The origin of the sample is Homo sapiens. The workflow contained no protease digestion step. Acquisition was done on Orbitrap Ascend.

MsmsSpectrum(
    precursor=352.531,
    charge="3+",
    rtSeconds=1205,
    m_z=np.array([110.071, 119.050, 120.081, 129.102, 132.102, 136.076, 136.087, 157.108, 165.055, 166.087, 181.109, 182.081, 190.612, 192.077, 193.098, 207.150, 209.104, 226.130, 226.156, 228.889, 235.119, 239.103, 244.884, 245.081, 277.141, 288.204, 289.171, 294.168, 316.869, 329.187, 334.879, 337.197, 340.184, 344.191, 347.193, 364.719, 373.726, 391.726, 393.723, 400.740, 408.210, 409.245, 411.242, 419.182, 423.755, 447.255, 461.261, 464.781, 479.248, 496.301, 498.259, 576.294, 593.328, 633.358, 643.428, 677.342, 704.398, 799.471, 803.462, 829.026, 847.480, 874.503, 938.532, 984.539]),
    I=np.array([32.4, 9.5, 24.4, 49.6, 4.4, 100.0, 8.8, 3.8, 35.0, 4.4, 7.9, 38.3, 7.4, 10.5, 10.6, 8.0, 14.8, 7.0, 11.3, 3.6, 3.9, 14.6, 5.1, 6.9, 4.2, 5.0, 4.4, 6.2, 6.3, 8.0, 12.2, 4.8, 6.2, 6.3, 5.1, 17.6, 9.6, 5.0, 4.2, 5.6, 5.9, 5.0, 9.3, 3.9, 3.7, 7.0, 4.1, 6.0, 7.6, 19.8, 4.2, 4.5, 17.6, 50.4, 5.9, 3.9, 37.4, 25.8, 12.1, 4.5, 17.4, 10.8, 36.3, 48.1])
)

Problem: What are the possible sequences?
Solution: AHRNPKIGY
Certainty: very strong

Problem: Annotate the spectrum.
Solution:
imm H 110.071
imm Y 136.076
a2 181.109
y1 182.081
b2 209.104
int PK 226.156
y2 239.103
y5^2+ 289.171
int HR 294.168
b6-NH3^2+ 344.191
b3-H2O 347.193
int HRN 408.210
b7^2+ 409.245
b4 479.248
int RNPK 496.301
b6 704.398
b7-H2O 799.471
y7 847.480
b8 874.503
y8 984.539

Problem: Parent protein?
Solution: TBC1 domain family member 8 (TBC1D8, O95759), residues 581 to 589.

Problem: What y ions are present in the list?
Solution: y1, y2, y5, y7 and y8.

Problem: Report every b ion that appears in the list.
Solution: b2, b4, b6, b7 and b8.

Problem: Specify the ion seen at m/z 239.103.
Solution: mz=239.103; ion=y2; description=the last 2 residues (GY), charge 1+